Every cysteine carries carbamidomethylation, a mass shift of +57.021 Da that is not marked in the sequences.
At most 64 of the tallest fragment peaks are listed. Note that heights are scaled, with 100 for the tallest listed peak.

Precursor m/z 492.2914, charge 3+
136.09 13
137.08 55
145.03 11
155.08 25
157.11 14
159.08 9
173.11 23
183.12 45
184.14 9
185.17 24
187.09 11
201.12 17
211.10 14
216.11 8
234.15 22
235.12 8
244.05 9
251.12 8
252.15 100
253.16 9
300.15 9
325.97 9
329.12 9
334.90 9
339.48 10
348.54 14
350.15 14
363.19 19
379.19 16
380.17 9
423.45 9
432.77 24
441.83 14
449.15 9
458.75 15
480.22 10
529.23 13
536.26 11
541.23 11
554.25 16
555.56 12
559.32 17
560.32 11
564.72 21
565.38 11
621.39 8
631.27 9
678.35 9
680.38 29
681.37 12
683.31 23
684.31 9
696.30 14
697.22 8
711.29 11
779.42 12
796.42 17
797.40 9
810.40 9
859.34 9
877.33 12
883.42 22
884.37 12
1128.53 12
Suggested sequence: K[Label:13C(6)15N(2)]PLPDHVSIVEPK[Label:13C(6)15N(2)]
Chance of being right: 99%
Other candidates: none
Modifications: a heavy SILAC label on K1 and a heavy SILAC label on K13
Molecular formula: C55[13C]12H111N13[15N]4O19
Calculated monoisotopic mass: 1473.8526 Da
Precursor error: -0.2 ppm
Matched intensity: 43%
Source protein: Small ribosomal subunit protein uS3 (RPS3, P23396)
Position in protein: 202-214
Taxon: Homo sapiens
Precursor neutral mass: 1473.852 Da
Order not shown by the fragments: K1-P2, P4-D5, V10-E11
Peak labels:
y1: 155.08
y2: 252.15
y4: 480.22
y6: 680.38
y7: 779.42
y8(2+): 458.75
y10: 1128.53
y10(2+): 564.72
y11(2+): 621.39
b2: 234.15
b5: 559.32
b6: 696.30
b8(2+): 441.83
y1-H2O: 137.08
y3-H2O: 363.19
b2-H2O: 216.11
b6-H2O: 678.35
b8-H2O(2+): 432.77
y6 13C: 681.37
b6 13C: 697.22

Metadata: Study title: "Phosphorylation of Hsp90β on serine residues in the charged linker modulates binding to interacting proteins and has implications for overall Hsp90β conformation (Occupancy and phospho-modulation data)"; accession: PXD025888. In terms of species, the sample is from Homo sapiens. Acquisition was done on Orbitrap Fusion. Expect fragment mass errors of up to 0.5 m/z.